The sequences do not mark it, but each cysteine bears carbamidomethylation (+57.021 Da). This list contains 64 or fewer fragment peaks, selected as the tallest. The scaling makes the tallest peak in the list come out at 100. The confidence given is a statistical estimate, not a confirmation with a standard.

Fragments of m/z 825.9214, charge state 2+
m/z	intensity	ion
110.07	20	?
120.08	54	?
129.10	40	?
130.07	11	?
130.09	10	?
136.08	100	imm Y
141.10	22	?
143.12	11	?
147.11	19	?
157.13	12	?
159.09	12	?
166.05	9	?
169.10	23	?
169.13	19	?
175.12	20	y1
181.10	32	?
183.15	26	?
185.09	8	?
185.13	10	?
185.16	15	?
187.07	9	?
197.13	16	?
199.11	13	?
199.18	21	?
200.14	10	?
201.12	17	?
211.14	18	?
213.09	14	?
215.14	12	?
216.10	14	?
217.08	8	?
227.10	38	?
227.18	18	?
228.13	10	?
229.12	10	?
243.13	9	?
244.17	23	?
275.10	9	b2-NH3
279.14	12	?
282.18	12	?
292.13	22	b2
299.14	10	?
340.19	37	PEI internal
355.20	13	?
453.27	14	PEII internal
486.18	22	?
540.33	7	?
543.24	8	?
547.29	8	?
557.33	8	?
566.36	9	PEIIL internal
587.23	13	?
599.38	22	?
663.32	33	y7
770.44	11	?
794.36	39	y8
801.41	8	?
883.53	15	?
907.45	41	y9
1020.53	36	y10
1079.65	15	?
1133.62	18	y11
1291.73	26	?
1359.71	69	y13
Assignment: YQPEIILMGATAMGR
Assignment confidence: 0.99
Formula: C72H119N19O21S2 | Backbone bonds with an ion: 7 of 14 | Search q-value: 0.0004 | Residues whose order the peaks leave open: Y1-Q2, P3-E4, G9-G14

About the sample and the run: Digestion protease: trypsin. The peptide ions were fragmented by HCD; the mass spectrometer was Orbitrap Exploris 480.